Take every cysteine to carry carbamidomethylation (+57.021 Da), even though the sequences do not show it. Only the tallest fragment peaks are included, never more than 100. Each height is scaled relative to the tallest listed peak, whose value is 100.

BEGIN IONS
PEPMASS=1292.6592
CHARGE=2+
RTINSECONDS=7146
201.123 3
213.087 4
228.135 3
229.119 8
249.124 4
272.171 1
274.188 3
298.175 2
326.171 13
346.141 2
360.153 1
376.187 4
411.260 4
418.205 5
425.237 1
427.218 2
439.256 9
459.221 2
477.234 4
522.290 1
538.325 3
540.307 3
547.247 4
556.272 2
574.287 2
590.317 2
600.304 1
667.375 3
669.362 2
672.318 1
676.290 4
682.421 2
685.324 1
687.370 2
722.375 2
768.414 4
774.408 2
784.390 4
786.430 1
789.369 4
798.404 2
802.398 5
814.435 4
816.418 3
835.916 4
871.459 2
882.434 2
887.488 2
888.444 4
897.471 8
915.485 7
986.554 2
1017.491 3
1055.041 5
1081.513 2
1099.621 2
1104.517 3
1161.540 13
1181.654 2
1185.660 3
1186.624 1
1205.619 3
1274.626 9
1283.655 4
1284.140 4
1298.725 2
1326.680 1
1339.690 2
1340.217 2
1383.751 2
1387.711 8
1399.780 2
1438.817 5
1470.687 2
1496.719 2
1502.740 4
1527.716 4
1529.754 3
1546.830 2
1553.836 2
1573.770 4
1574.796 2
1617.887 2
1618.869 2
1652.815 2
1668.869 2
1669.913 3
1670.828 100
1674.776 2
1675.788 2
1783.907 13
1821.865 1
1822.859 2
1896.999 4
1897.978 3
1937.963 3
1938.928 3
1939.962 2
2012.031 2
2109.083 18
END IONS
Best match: VQFTPDLLPADILGSEVLEEGADR [0.75]; or VQFTPDLLPADIIGSEVLEEGADR [0.20]
The I/L forms fit the peaks equally well.
Precursor neutral mass: 2583.304 Da
Marked peaks for the first candidate:
int DL-CO: 201.123
int PD: 213.087
b2: 228.135
int DL: 229.119
int FT: 249.124
int PDL: 326.171
y4: 418.205
int TPDL: 427.218
int PDLL: 439.256
b4-NH3: 459.221
y5: 547.247
b5-NH3: 556.272
y6: 676.290
b7-NH3: 784.390
y7: 789.369
y16++: 835.916
y8: 888.444
b8-NH3: 897.471
y9: 1017.491
y20++: 1055.041
y10: 1104.517
y11: 1161.540
y12: 1274.626
precursor-H2O++: 1283.655
precursor-NH3++: 1284.140
y13: 1387.711
y14: 1502.740
y15: 1573.770
y16-H2O: 1652.815
y16: 1670.828
y17: 1783.907
y18: 1896.999
y19: 2012.031
y20: 2109.083

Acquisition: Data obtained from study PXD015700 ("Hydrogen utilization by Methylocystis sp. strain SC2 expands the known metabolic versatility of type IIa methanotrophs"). Biological source: Methylocystis hydrogenophila. Digestion enzyme: trypsin. MS used: Q Exactive.